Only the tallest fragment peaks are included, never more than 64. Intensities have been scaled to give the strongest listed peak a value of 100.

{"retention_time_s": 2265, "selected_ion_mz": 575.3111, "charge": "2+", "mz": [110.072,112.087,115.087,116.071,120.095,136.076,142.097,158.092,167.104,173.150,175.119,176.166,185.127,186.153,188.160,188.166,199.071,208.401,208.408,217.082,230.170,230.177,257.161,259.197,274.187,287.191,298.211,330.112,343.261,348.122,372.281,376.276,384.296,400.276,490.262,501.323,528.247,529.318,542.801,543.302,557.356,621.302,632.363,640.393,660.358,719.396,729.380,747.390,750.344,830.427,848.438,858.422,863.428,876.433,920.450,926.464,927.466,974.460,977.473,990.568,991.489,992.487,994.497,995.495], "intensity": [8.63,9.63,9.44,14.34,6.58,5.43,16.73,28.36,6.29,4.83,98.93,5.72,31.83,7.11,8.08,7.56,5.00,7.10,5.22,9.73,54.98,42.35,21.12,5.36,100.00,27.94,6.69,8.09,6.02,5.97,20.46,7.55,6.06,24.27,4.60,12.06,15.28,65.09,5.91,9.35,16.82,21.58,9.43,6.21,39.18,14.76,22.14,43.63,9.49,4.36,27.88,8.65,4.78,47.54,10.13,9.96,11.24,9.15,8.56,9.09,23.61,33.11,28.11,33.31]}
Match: [+229.1629]-GIEMSEVR, probability 99%
Precursor error: +1.2 ppm
Explained intensity: 63%
Backbone bonds with an ion: 7 of 7
Source protein: Dihydrolipoyl dehydrogenase, mitochondrial (DLD, P09622)
Protein positions: 110-117
Species: Homo sapiens
Matched peaks: 112.087 (R-NH3 immonium), 158.092 (y1-NH3), 175.119 (y1), 199.071 (SE-H2O internal), 217.082 (SE internal), 230.170 (tag ion), 257.161 (y2-NH3), 259.197 (a1), 274.187 (y2), 287.191 (b1), 330.112 (EMS-H2O internal), 348.122 (EMS internal), 372.281 (a2), 400.276 (b2), 490.262 (y4), 501.323 (a3), 529.318 (b3), 621.302 (y5), 632.363 (a4), 660.358 (b4), 719.396 (a5), 729.380 (b5-H2O), 747.390 (b5), 750.344 (y6), 848.438 (a6), 858.422 (b6-H2O), 863.428 (y7), 876.433 (b6)

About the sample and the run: The sample derives from Homo sapiens. Recorded for this sample: run type: fraction series; material: cells; fraction: 3. Protein digestion was performed with trypsin. MS2 spectra: HCD, acquired on Q Exactive HF.